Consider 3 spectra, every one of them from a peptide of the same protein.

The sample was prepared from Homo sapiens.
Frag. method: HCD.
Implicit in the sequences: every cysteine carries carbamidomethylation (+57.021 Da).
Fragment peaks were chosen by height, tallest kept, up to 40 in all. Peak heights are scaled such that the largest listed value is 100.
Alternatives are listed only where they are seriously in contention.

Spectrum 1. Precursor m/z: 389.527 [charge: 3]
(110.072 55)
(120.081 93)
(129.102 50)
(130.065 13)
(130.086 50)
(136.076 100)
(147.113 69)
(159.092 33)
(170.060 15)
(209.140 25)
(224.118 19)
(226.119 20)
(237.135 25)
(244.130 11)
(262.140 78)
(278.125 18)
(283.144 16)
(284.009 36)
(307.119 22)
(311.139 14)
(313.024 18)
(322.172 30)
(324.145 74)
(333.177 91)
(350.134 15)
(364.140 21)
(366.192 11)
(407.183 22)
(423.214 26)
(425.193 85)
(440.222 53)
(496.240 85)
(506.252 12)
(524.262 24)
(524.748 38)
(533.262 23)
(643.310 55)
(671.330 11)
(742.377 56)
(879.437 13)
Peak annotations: {"imm H": 110.072, "imm F": 120.081, "y1-H2O": 129.102, "y1-NH3": 130.086, "imm Y": 136.076, "y1": 147.113, "imm W": 159.092, "int(HV-CO)": 209.140, "int(HV)": 237.135, "y2-H2O": 244.130, "y2": 262.140, "int(FY-CO)": 283.144, "int(FY)": 311.139, "int(WH)": 324.145, "y3": 333.177, "int(YAD)": 350.134, "b3-H2O": 407.183, "int(WHV)": 423.214, "b3": 425.193, "y7²⁺": 440.222, "y4": 496.240, "b4-H2O": 506.252, "b4": 524.262, "y8-NH3²⁺": 524.748, "y8²⁺": 533.262, "y5": 643.310, "b5": 671.330, "y6": 742.377, "y7": 879.437}
Leading candidate: TWHVFYADK (almost certain)

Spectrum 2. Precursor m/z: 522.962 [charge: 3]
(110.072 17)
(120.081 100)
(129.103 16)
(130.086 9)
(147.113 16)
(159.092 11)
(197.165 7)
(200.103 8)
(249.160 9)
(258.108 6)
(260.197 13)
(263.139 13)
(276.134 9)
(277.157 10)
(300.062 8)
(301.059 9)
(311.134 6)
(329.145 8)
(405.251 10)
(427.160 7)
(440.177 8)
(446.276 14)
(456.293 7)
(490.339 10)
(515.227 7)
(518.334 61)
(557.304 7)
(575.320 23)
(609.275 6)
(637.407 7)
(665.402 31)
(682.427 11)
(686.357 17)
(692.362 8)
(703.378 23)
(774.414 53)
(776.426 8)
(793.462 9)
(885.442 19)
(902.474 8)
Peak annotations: {"imm F": 120.081, "y1-H2O": 129.103, "y1-NH3": 130.086, "y1": 147.113, "imm W": 159.092, "int(QA)": 200.103, "int(LY-CO)": 249.160, "int(QE)": 258.108, "y2": 260.197, "int(FQ)": 276.134, "int(LY)": 277.157, "int(AQE-H2O)": 311.134, "int(AQE)": 329.145, "b3": 405.251, "y3": 446.276, "a4": 490.339, "int(AQEW)": 515.227, "b4": 518.334, "y4-H2O": 557.304, "y4": 575.320, "a5": 637.407, "b5": 665.402, "y5-NH3": 686.357, "y5": 703.378, "y6": 774.414, "b6": 793.462, "y7-NH3": 885.442, "y7": 902.474}
Leading candidate: KLYLFQAQEWLK (almost certain)

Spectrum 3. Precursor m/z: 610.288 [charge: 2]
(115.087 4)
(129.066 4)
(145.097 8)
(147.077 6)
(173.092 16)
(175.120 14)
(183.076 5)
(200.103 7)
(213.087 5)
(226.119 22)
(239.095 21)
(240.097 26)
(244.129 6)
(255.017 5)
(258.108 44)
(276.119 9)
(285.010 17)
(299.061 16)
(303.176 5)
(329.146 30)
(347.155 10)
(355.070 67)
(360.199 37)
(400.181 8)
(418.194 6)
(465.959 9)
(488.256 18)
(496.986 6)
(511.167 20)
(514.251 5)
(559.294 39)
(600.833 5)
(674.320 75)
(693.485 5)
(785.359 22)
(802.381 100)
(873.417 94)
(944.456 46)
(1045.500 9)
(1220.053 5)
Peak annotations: {"int(TA-CO)": 145.097, "a2": 147.077, "int(TA)": 173.092, "y1": 175.120, "int(AQ)": 200.103, "int(TAA-H2O)": 226.119, "int(TAA)": 244.129, "b3-H2O": 258.108, "b3": 276.119, "y2": 303.176, "b4-H2O": 329.146, "b4": 347.155, "y3": 360.199, "b5-H2O": 400.181, "b5": 418.194, "y4": 488.256, "y10-H2O²⁺": 514.251, "y5": 559.294, "y6": 674.320, "y7-NH3": 785.359, "y7": 802.381, "y8": 873.417, "y9": 944.456, "y10": 1045.500}
Leading candidate: SSTAAQDAQGQR (almost certain)

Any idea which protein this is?
Integral membrane protein GPR180 (GPR180, Q86V85).

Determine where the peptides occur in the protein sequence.
SSTAAQDAQGQR (30-41), KLYLFQAQEWLK (70-81), TWHVFYADK (121-129).

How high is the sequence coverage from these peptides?
They cover 8% of the protein, 33 of its 440 residues.